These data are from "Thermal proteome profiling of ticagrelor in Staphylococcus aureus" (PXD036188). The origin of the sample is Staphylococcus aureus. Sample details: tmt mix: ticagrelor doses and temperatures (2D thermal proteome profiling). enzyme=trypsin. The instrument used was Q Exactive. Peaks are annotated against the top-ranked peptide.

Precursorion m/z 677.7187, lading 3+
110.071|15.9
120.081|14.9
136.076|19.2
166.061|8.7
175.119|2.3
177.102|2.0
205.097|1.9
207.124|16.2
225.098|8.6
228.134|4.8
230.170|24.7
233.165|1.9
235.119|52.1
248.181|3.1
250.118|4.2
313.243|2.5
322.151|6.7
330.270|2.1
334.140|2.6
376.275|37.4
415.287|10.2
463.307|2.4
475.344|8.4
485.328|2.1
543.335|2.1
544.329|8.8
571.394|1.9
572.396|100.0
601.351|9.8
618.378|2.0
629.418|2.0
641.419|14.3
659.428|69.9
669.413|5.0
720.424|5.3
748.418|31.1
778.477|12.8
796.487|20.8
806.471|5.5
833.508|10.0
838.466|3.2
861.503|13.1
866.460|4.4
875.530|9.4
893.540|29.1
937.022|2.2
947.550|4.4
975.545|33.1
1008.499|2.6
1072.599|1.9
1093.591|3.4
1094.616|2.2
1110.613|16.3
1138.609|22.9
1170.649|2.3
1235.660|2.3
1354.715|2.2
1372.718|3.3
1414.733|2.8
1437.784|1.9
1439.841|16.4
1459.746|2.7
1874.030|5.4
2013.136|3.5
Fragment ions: y1+ +K[TMT6plex] 376.275, y2+ +V 475.344, y3+ +P 572.396, y4+ +S 659.428, y5+ +H 796.487, y6+ +P 893.540, y8+ +NY 1170.649, b2+ +GK[TMT6plex] 415.287, b3+ +E 544.329, b4+ +G 601.351, b5+ +F 748.418, b6+ +I 861.503, b7+ +N 975.545, b8+ +Y 1138.609, b9+ +P 1235.660, b10+ +H 1372.718, b11+ +S 1459.746, y4-H2O+ 641.419, y5-H2O+ 778.477, y6-H2O+ 875.530, b10-H2O+ 1354.715, a5+ 720.424, a6+ 833.508, a7+ 947.550, a8+ 1110.613, int GF-CO 177.102, int GF 205.097, int PH-CO 207.124, int HS 225.098, int IN 228.134, int PH 235.119, int PHS 322.151, int EGF 334.140, H immonium 110.071, F immonium 120.081, Y immonium 136.076, whole tag 230.170
Proposed peptides:
1. GK[TMT6plex]EGFINYPHSPVK[TMT6plex] [99%]
Modified residues: a TMT 6/10/11-plex tag on K2 and a TMT 6/10/11-plex tag on K14; Molecular formula: C89[13C]8H149N21[15N]2O24; Mass error: -0.6 ppm; Share of listed intensity explained: 87%; Bond coverage: 12 of 13; Source protein: Acetate kinase (ackA, Q931P6); Species: Staphylococcus aureus; Order taken from the database: G1-K2